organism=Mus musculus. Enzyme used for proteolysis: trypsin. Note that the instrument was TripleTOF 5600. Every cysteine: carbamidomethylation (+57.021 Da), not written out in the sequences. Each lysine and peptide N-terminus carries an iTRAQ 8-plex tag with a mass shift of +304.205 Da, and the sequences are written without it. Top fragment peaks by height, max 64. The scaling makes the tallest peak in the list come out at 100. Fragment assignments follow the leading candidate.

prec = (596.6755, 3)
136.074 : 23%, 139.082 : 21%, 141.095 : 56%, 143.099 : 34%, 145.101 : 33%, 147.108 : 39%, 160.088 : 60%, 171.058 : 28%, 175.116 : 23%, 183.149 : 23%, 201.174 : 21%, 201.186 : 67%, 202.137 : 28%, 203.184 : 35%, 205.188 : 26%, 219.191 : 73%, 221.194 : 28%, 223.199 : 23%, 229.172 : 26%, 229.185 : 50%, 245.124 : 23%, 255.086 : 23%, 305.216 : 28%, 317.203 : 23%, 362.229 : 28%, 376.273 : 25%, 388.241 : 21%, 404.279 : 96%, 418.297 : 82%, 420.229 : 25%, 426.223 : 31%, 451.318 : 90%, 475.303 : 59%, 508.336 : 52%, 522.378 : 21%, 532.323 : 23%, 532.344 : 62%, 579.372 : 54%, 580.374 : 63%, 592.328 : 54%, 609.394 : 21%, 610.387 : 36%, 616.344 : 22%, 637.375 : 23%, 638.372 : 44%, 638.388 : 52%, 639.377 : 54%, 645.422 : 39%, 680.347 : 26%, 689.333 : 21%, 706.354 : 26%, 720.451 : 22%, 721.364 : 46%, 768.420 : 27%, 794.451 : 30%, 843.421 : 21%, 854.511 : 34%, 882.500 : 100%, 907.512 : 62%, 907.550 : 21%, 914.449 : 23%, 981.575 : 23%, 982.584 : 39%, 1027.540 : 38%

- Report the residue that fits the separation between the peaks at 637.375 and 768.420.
  For a gap of 131.045, the match is methionine (M), with residue mass 131.040.

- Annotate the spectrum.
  {"404.279": "b1", "451.318": "y1", "907.512": "b5", "532.344": "b2", "645.422": "b3", "768.420": "y4", "637.375": "y3"}

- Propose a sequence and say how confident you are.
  {"VQIFDLMDAK": "99%"}